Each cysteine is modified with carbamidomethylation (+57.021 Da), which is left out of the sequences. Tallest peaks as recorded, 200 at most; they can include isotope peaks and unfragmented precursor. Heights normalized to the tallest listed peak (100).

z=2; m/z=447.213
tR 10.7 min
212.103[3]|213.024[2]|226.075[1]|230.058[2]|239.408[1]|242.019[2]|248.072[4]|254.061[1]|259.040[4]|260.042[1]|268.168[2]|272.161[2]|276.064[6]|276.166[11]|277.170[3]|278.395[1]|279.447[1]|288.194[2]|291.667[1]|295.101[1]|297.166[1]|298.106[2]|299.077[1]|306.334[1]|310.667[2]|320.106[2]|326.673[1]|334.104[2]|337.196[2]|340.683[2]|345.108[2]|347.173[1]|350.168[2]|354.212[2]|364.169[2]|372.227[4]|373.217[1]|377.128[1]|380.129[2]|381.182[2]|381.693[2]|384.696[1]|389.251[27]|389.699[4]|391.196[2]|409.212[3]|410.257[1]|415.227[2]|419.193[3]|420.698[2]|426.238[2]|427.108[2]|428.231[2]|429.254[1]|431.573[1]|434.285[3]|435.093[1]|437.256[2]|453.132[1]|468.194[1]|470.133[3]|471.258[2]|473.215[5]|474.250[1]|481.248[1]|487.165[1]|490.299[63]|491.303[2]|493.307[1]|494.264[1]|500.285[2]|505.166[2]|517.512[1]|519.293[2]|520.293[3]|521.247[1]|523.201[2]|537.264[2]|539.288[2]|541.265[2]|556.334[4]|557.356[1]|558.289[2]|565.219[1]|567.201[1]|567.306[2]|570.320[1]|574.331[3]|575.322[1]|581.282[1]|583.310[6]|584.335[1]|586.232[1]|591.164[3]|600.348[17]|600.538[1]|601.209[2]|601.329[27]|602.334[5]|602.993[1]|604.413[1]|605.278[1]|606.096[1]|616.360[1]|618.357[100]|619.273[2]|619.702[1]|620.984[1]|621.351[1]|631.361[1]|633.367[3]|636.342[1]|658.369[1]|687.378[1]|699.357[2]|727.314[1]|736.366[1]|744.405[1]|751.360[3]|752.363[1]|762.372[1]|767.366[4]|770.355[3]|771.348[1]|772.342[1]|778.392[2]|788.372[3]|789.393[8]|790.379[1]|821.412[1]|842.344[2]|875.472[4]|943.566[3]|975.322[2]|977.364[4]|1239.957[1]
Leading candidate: DCQTLTR
Probability: 99%
Also possible: n/a
Formula: C34H60N12O14S
Calculated monoisotopic mass: 892.4073 Da
Matched intensity: 58%
Bond coverage: 5 of 6
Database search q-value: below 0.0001
Neutral mass: 892.411 Da
Order not shown by the fragments: T6-R7
Assigned peaks:
618.36 → y_5
490.30 → y_4
389.25 → y_3
601.33 → y_5-NH3
600.35 → y_5-H2O
276.17 → y_2
276.06 → b_2
602.33 → y_5-NH3 iso1
389.70 → y_6++
372.23 → y_3-NH3
248.07 → a_2
277.17 → y_2 iso1
505.17 → b_4
778.39 → y_6
381.18 → y_6-NH3++
491.30 → y_4 iso1
487.17 → b_4-H2O

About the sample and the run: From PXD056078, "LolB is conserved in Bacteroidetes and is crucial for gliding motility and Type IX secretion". Species of origin: Flavobacterium johnsoniae. The proteins had been digested by trypsin. What were the spectra measured on? timsTOF Pro.